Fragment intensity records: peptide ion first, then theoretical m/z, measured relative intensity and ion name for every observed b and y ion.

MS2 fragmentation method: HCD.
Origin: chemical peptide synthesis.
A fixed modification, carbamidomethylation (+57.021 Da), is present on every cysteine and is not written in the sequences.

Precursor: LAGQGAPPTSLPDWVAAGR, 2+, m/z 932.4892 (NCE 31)
175.119 = 6 <y1>
185.128 = 4 <b2>
232.140 = 3 <y2>
242.150 = 5 <b3>
303.178 = 3 <y3>
370.208 = 4 <b4>
374.215 = 5 <y4>
473.283 = 2 <y5>
498.267 = 3 <b6>
635.333 = 6 <y12++>
659.362 = 16 <y6>
683.859 = 100 <y13++>
774.389 = 2 <y7>
871.442 = 26 <y8>
984.526 = 5 <y9>
1071.558 = 6 <y10>
1172.606 = 5 <y11>
1269.659 = 14 <y12>
1366.711 = 84 <y13>
1437.749 = 4 <y14>
1494.770 = 8 <y15>

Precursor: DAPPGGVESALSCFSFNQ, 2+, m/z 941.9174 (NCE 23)
147.076 = 47 <y1>
187.071 = 2 <b2>
261.119 = 100 <y2>
284.124 = 9 <b3>
381.177 = 5 <b4>
408.188 = 30 <y3>
438.198 = 5 <b5>
495.220 = 46 <y4>
594.288 = 31 <b7>
642.288 = 24 <y5>
723.331 = 26 <b8>
802.319 = 19 <y6>
810.363 = 18 <b9>
881.400 = 40 <b10>
889.351 = 60 <y7>
994.484 = 71 <b11>
1002.435 = 20 <y8>
1073.472 = 9 <y9>
1081.516 = 27 <b12>
1160.504 = 10 <y10>
1241.547 = 10 <b13>
1289.547 = 12 <y11>
1388.615 = 17 <y12>
1475.647 = 8 <b15>

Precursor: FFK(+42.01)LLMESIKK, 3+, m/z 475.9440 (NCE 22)
147.113 = 5 <y1>
238.166 = 5 <y4++>
275.208 = 3 <y2>
295.144 = 10 <b2>
302.687 = 4 <y5++>
346.213 = 2 <b5++>
368.207 = 18 <y6++>
388.292 = 3 <y3>
424.749 = 7 <y7++>
465.250 = 19 <b3>
475.324 = 23 <y4>
481.291 = 22 <y8++>
566.344 = 100 <y9++>
578.334 = 28 <b4>
604.366 = 34 <y5>
639.878 = 56 <y10++>
691.418 = 34 <b5>
735.407 = 21 <y6>
822.458 = 8 <b6>
848.491 = 5 <y7>
951.501 = 2 <b7>
961.575 = 2 <y8>